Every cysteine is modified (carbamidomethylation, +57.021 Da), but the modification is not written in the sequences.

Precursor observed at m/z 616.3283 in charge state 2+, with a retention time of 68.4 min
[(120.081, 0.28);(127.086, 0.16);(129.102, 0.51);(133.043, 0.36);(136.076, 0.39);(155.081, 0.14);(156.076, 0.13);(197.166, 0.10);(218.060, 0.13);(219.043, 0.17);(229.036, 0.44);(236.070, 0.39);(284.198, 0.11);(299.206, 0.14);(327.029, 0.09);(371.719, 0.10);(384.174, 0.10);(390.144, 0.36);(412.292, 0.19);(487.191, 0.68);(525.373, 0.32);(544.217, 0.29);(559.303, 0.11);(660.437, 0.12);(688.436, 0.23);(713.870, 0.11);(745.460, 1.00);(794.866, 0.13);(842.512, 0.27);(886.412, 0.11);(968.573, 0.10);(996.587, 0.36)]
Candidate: KGILLYGPPGCG
Probability correct: 0.99
Runners-up: none found
Elemental formula: C56H90N14O15S
Precursor mass error: -0.8 ppm
Share of listed intensity explained: 68%
Bonds covered: 7 of 11
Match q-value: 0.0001
From protein: Vesicle-fusing ATPase (NSF, P46459)
Protein positions: 254-265
Neutral mass: 1230.642 Da
Assignments: 236.070 = y2, 390.144 = y4, 487.191 = y5, 544.217 = y6, 299.206 = b3, 412.292 = b4, 525.373 = b5, 688.436 = b6, 745.460 = b7, 842.512 = b8, 996.587 = b10, 218.060 = y2-H2O, 127.086 = int GP-CO, 155.081 = int GP, 284.198 = int GIL, 133.043 = immonium C(cam), 136.076 = immonium Y

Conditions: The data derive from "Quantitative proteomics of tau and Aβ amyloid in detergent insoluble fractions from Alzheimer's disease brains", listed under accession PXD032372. The sample originates from Homo sapiens. Enzyme used for proteolysis: Lys-N. Instrument = Orbitrap Eclipse; fragmentation = HCD.